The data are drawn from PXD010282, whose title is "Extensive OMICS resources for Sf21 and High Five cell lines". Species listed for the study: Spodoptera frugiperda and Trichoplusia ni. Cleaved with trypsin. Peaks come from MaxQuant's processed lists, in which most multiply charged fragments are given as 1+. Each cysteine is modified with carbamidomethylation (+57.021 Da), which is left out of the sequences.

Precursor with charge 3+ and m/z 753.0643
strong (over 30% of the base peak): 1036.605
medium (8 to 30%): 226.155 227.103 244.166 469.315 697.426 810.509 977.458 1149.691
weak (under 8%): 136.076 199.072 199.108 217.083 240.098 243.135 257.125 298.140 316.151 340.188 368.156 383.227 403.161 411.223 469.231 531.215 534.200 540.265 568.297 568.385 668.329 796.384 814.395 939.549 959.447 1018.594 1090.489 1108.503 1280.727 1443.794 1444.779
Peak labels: 244.166: y2+; 469.315: y4+; 568.385: y5+; 697.426: y6+; 810.509: y7+; 939.549: y8+; 1036.605: y9+; 1149.691: y10+; 1280.727: y11+; 1443.794: y12+; 217.083: b2+; 316.151: b3+; 814.395: b7+; 977.458: b8+; 1108.503: b9+; 226.155: y2-H2O+; 1018.594: y9-H2O+; 199.072: b2-H2O+; 298.140: b3-H2O+; 411.223: b4-H2O+; 540.265: b5-H2O+; 668.329: b6-H2O+; 796.384: b7-H2O+; 959.447: b8-H2O+; 1090.489: b9-H2O+; 199.108: int. PE-CO; 227.103: int. PE; 243.135: int. LE; 257.125: int. QQ; 340.188: int. IPE; 469.231: int. PEIE; 568.297: int. PEIEV; 136.076: imm Y
Match: ESVLEQQYMIPEIEVPKPK
Assignment confidence: 99%
Modified residues: none
Chemical formula: C102H165N23O32S
Mass error: -0.0 ppm
Explained intensity: 94%
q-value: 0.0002
Protein match: pyridoxal 5'-phosphate synthase (LOC113498462, A0A7E5W0W5)
Stretches of unproven order: E1-S2, L4-Q7, P16-K17, P18-K19